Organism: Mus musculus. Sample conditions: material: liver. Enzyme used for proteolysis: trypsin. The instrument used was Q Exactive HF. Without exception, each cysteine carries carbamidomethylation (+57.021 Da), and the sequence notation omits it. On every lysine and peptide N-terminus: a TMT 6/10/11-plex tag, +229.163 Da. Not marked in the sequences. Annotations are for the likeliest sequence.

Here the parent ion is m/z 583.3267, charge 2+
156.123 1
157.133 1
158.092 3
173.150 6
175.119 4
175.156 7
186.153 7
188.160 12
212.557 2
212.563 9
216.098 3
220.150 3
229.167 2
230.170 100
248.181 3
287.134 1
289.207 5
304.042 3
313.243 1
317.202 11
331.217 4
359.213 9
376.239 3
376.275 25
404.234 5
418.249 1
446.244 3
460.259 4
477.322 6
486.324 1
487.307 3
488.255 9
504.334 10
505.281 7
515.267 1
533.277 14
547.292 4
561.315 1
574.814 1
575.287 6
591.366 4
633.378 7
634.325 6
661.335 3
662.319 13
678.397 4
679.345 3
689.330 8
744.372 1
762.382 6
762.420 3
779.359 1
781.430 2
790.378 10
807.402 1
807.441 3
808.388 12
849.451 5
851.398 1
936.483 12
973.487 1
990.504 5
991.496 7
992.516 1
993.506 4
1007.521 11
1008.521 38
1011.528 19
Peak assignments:
- 216.098: SGA internal
- 230.170: whole tag
- 289.207: a(1)
- 317.202: b(1)
- 376.275: y(1)
- 418.249: a(2)
- 446.244: b(2)
- 486.324: y(3)-H2O
- 487.307: y(3)-NH3
- 504.334: y(3)
- 547.292: a(3)
- 574.814: p-NH3(2+)
- 575.287: b(3)
- 591.366: y(4)
- 634.325: a(4)
- 662.319: b(4)
- 762.382: a(6)
- 790.378: b(6)
- 849.451: y(6)
Best hit: SEQ[Deamidated]SGAK (95%)
Mods: deamidation on Q3
Elemental formula: C43[13C]8H86N10[15N]2O18
Calculated monoisotopic mass: 1164.6392 Da
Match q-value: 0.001
Organism: Mus musculus
Stretches of unproven order: G5-A6